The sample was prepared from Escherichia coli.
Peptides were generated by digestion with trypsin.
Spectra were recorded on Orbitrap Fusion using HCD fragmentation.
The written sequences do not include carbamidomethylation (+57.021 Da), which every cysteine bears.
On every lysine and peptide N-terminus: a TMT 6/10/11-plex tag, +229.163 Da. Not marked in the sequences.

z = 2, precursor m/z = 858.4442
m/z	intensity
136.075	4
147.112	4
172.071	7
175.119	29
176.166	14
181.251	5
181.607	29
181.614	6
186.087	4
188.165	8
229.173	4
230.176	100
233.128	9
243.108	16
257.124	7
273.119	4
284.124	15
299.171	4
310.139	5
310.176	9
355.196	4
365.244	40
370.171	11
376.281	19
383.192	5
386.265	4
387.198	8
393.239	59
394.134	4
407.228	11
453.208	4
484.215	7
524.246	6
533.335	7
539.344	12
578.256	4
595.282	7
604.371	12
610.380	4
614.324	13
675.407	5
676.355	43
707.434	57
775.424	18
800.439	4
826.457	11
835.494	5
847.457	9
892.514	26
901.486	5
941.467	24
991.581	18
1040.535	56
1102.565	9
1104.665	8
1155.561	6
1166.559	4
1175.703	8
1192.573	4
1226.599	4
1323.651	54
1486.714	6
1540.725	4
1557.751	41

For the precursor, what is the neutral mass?
With 1.00728 as the proton mass, (m/z − 1.00728) × 2 = 1714.874 Da.

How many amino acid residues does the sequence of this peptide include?
The peptide is 13 residues long.

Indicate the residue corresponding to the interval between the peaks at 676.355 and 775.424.
Delta = 99.069; match: valine (V) (residue mass 99.068).

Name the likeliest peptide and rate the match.
- YPADVPTEINPDR 99%

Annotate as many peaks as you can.
175.119 = y1, 387.198 = y3, 614.324 = y5, 941.467 = y8, 1040.535 = y9, 1155.561 = y10, 1226.599 = y11, 1323.651 = y12, 676.355 = b4, 775.424 = b5, 1102.565 = b8, 273.119 = y2-NH3, 370.171 = y3-NH3, 484.215 = y4-NH3, 284.124 = internal PAD, 383.192 = internal PADV, 136.075 = imm Y

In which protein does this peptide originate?
Long-chain-fatty-acid--CoA ligase (fadD, Q8XDR6), residues 9 to 21; number of other genes with the same peptide: 1.

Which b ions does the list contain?
b4, b5 and b8.

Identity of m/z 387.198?
For m/z 387.198, the assignment is y3: the last 3 residues (PDR), charge 1+.

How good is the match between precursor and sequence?
The expected m/z is 858.4437, making the error +0.5 ppm.